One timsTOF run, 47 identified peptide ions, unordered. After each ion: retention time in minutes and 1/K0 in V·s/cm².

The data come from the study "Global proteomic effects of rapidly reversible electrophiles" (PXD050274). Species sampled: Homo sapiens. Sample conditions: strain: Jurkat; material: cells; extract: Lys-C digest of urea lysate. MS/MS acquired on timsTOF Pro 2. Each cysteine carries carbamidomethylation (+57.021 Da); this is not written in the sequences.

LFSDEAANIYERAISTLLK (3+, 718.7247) RT 51.7 min; 1/K0 = 0.947
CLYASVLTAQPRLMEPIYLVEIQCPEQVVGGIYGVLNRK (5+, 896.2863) RT 53.0 min; 1/K0 = 1.124
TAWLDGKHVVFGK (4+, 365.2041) RT 29.0 min; 1/K0 = 0.714
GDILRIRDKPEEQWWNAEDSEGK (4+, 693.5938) RT 30.9 min; 1/K0 = 0.925
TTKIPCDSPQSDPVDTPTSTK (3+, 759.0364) RT 22.1 min; 1/K0 = 0.930
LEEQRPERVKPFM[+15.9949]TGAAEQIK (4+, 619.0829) RT 22.1 min; 1/K0 = 0.922
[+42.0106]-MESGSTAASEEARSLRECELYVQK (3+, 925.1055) RT 32.2 min; 1/K0 = 1.116
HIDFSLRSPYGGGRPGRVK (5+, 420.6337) RT 24.4 min; 1/K0 = 0.793
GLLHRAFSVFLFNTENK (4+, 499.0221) RT 39.3 min; 1/K0 = 0.804
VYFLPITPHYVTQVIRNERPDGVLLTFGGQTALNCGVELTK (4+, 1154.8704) RT 47.0 min; 1/K0 = 1.054
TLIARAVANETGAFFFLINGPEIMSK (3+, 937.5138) RT 52.3 min; 1/K0 = 1.178
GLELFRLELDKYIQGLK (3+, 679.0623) RT 46.7 min; 1/K0 = 0.926
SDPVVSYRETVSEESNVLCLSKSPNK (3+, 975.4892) RT 32.4 min; 1/K0 = 1.087
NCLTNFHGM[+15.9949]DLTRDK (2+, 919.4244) RT 23.5 min; 1/K0 = 1.144
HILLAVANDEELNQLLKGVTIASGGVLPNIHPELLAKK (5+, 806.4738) RT 49.1 min; 1/K0 = 1.042
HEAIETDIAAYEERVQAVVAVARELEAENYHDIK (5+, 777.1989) RT 48.3 min; 1/K0 = 1.016
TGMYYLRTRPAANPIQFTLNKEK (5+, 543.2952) RT 31.1 min; 1/K0 = 0.863
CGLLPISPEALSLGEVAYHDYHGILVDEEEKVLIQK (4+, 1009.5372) RT 50.0 min; 1/K0 = 1.193
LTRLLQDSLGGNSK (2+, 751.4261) RT 26.5 min; 1/K0 = 1.029
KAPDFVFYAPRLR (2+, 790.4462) RT 33.2 min; 1/K0 = 1.093
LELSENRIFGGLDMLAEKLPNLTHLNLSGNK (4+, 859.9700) RT 49.0 min; 1/K0 = 1.080
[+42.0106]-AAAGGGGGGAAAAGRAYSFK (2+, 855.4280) RT 25.8 min; 1/K0 = 1.163
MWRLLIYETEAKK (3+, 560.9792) RT 33.2 min; 1/K0 = 0.835
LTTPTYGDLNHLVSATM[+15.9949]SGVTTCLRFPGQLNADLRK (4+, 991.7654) RT 42.4 min; 1/K0 = 1.138
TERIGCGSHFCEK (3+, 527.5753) RT 16.6 min; 1/K0 = 0.802
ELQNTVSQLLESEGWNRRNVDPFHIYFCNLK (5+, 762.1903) RT 45.5 min; 1/K0 = 1.020
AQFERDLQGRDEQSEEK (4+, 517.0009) RT 18.5 min; 1/K0 = 0.824
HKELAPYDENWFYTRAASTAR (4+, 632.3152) RT 30.2 min; 1/K0 = 0.916
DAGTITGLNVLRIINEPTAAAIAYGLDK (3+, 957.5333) RT 51.8 min; 1/K0 = 1.203
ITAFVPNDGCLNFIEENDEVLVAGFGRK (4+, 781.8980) RT 47.0 min; 1/K0 = 1.010
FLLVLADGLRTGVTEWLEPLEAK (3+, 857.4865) RT 54.6 min; 1/K0 = 1.092
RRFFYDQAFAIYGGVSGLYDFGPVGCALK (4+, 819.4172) RT 46.1 min; 1/K0 = 1.074
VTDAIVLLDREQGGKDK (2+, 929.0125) RT 27.7 min; 1/K0 = 1.167
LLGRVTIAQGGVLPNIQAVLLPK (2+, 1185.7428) RT 45.6 min; 1/K0 = 1.271
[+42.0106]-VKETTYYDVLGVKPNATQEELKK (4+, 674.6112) RT 31.7 min; 1/K0 = 0.943
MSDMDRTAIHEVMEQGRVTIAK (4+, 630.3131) RT 31.1 min; 1/K0 = 0.884
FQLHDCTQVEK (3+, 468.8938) RT 21.5 min; 1/K0 = 0.778
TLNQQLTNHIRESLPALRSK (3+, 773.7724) RT 31.0 min; 1/K0 = 1.035
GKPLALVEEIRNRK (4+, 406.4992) RT 25.8 min; 1/K0 = 0.711
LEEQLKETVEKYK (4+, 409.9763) RT 25.6 min; 1/K0 = 0.759
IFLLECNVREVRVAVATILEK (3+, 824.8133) RT 50.7 min; 1/K0 = 1.139
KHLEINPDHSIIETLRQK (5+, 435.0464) RT 26.8 min; 1/K0 = 0.775
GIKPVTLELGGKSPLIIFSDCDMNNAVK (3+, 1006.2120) RT 41.7 min; 1/K0 = 0.997
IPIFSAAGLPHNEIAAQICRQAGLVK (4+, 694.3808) RT 40.2 min; 1/K0 = 0.965
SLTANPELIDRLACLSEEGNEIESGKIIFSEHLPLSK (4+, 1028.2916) RT 46.2 min; 1/K0 = 1.180
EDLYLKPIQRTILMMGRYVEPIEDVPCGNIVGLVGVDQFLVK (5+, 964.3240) RT 54.2 min; 1/K0 = 1.139
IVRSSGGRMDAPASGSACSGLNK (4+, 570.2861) RT 18.1 min; 1/K0 = 0.907